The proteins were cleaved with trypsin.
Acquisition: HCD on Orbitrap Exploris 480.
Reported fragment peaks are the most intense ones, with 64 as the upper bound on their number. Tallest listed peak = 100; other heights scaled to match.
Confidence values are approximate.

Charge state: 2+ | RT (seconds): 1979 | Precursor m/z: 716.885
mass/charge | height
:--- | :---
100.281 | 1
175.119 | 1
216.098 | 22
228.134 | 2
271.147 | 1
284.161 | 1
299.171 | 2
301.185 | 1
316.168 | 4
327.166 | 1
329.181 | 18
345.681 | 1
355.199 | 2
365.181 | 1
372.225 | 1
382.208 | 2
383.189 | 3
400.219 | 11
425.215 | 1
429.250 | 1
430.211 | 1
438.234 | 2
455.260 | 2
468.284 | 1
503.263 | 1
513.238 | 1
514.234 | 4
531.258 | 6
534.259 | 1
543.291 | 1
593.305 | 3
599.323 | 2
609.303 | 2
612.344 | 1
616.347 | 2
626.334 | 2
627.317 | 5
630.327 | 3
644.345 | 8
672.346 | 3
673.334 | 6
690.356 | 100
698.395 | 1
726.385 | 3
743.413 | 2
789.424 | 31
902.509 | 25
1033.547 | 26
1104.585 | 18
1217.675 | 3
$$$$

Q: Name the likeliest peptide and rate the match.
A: TNLAMLVPPASYR
Match confidence: 0.99
Lower-ranked matches: n/a

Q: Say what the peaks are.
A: 175.12 (y1); 425.22 (y3); 593.31 (y5); 690.36 (y6); 345.68 (y6++); 789.42 (y7); 902.51 (y8); 1033.55 (y9); 1104.59 (y10); 1217.68 (y11); 216.10 (b2); 329.18 (b3); 400.22 (b4); 531.26 (b5); 644.35 (b6); 743.41 (b7); 672.35 (y6-H2O); 673.33 (y6-NH3); 382.21 (b4-H2O); 383.19 (b4-NH3); 514.23 (b5-NH3); 626.33 (b6-H2O); 627.32 (b6-NH3); 726.39 (b7-NH3); 301.19 (a3); 372.23 (a4); 503.26 (a5); 616.35 (a6); 228.13 (internal NL); 299.17 (internal NLA); 316.17 (internal LAM); 429.25 (internal LAML); 430.21 (internal NLAM)

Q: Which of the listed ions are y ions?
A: y1, y3, y5, y6, y7, y8, y9, y10 and y11.

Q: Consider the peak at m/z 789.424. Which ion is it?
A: That peak, m/z 789.424, is y7: the last 7 residues (VPPASYR), charge 1+.

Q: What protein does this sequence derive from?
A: Phosphoenolpyruvate carboxykinase [GTP] (pckG, B2URF0), residues 277 to 289.